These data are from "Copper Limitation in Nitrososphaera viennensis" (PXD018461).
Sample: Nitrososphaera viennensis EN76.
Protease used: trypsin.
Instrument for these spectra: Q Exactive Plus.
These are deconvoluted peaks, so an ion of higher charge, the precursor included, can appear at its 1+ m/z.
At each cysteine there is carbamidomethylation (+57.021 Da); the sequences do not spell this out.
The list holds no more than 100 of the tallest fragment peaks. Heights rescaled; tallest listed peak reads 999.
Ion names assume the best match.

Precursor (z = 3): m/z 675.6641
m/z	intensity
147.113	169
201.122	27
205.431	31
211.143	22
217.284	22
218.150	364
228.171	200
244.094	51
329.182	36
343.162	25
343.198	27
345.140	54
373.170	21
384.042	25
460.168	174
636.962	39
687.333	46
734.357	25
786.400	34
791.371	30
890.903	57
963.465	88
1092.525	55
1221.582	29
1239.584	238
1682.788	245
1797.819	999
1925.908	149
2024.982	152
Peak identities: y1+ +K at 147.11; y2+ +A at 218.15; y8+ at 963.47; y9+ +E at 1092.53; y10+ +F at 1239.58; y12++ +EV at 734.36; y13++ +N at 791.37; y14+ +T at 1682.79; y15+ +D at 1797.82; y16+ +K at 1925.91; b2+ +VK at 228.17; b3+ +D at 343.20; b6+ +TNE at 687.33; b7+ +V at 786.40; y2-NH3+ at 201.12; y3-H2O+ at 329.18; y10-H2O+ at 1221.58; y15-NH3++ at 890.90; b2-NH3+ at 211.14; prec+ at 2024.98; internal NE at 244.09; internal NEV at 343.16; internal TNE at 345.14; internal DTNE at 460.17
Assignment: VKDTNEVFETTREEEAK (0.99)
Mods: none
Calculated monoisotopic mass: 2023.9698 Da
Precursor mass error: +0.3 ppm
Matched intensity: 96%
Protein's organism: Nitrososphaera viennensis
Stretches of unproven order: T10-E15